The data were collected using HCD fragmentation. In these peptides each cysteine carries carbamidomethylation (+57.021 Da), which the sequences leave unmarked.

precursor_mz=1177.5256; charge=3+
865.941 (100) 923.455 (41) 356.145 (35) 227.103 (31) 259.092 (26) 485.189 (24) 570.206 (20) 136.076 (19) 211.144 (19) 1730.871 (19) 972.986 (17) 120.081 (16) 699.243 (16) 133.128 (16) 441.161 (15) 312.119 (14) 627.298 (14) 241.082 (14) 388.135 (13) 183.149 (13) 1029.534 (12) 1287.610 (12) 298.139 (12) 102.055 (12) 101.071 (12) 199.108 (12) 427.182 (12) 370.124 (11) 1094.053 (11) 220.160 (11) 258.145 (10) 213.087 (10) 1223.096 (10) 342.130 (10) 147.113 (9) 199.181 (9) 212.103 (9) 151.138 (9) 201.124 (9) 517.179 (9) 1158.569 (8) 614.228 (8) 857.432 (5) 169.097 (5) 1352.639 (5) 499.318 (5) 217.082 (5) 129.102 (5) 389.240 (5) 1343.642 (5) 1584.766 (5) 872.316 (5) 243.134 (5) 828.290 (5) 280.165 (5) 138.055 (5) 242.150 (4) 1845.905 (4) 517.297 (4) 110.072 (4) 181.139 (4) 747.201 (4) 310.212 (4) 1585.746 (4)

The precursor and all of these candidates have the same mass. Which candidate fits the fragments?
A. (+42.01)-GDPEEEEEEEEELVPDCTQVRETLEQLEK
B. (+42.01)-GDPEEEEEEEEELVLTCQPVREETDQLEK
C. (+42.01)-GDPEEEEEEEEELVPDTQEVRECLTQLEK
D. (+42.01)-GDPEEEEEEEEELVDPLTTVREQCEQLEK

(D)

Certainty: 99%
Assignments: y1+ 147.113, y3+ 389.240, y4+ 517.297, y14+ 1730.871, y14++ 865.941, y15+ 1845.905, y15++ 923.455, y16++ 972.986, y17++ 1029.534, y18++ 1094.053, y19++ 1158.569, y20++ 1223.096, y21++ 1287.610, b3+ 312.119, b4+ 441.161, b5+ 570.206, b6+ 699.243, b7+ 828.290, y1-H2O+ 129.102, y2-H2O+ 258.145, y14-NH3++ 857.432, PL-CO internal 183.149, PE-CO internal 199.108, TV internal 201.124, PL internal 211.144, DP internal 213.087, PE internal 227.103, EE-H2O internal 241.082, QL internal 242.150, EL internal 243.134, EE internal 259.092, DPE internal 342.130, PEE internal 356.145, EEE-H2O internal 370.124, EEE internal 388.135, PEEE internal 485.189, EEEE internal 517.179, PEEEE internal 614.228, Q immonium 101.071, E immonium 102.055